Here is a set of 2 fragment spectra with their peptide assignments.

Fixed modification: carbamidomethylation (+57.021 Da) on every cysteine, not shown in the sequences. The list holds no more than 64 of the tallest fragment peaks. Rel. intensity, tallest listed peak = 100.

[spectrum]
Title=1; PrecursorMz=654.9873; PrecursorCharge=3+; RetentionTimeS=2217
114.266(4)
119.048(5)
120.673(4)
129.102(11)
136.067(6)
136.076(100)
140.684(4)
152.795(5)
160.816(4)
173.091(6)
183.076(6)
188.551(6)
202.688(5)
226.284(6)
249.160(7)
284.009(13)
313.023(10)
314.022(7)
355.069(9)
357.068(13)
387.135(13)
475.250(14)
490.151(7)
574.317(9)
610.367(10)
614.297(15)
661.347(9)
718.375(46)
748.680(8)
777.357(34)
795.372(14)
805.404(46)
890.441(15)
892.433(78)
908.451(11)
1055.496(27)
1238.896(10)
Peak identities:
136.08,Imm-Y
892.43,y9
718.38,y7
805.40,y8
777.36,b7-H2O
1055.50,y10
890.44,b8-H2O
614.30,b6-H2O
795.37,b7
475.25,y4
387.14,b4-H2O
908.45,b8
129.10,y1-H2O
661.35,y6
574.32,y5
173.09,a2
183.08,b2-H2O
ID: EAGM[Oxidation]KVYIYSSGSVEAQK
How sure: 0.90
Calculated monoisotopic mass: 1961.9404 Da; Bonds covered: 8 of 17; Organism: Homo sapiens; Order not fixed by the main ion series: E1-Y7, E15-K18

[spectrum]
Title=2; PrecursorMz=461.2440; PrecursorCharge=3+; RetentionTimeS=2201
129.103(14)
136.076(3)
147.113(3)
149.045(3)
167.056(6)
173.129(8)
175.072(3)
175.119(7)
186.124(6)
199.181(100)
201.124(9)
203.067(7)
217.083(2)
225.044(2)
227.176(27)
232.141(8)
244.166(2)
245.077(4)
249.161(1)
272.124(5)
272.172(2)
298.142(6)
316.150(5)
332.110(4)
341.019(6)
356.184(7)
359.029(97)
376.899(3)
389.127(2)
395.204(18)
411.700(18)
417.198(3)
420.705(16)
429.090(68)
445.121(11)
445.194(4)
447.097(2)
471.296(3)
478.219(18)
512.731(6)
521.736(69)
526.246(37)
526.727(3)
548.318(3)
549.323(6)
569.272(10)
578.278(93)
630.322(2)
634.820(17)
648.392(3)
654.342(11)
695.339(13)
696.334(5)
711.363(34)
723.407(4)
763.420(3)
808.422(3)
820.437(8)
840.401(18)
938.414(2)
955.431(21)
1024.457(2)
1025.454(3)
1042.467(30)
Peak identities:
199.18,a2
578.28,y10²⁺
521.74,y9²⁺
526.25,y4
711.36,y6
1042.47,y9
227.18,b2
955.43,y8
411.70,y7-H2O²⁺
478.22,y8²⁺
840.40,y7
395.20,y3
634.82,y11²⁺
420.71,y7²⁺
654.34,y5
569.27,y10-H2O²⁺
201.12,int(LS)
232.14,y2
173.13,int(LS-CO)
356.18,y6²⁺
203.07,int(SD)
175.12,y1
298.14,int(LSD-H2O)
512.73,y9-H2O²⁺
186.12,int(GK)
316.15,int(LSD)
245.08,int(DE)
332.11,int(SDE)
445.19,int(LSDE)
136.08,Imm-Y
175.07,int(SD-CO)
1025.45,y9-H2O iso1
1024.46,y9-H2O
938.41,y8-NH3
217.08,int(DE-CO)
ID: IILSDEGKMYGR
How sure: 0.99
Calculated monoisotopic mass: 1380.7071 Da; Bonds covered: 11 of 11; Order not fixed by the main ion series: none

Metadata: Sample organism: Homo sapiens. Proteolysis was carried out with trypsin. The experiment used HCD for fragmentation.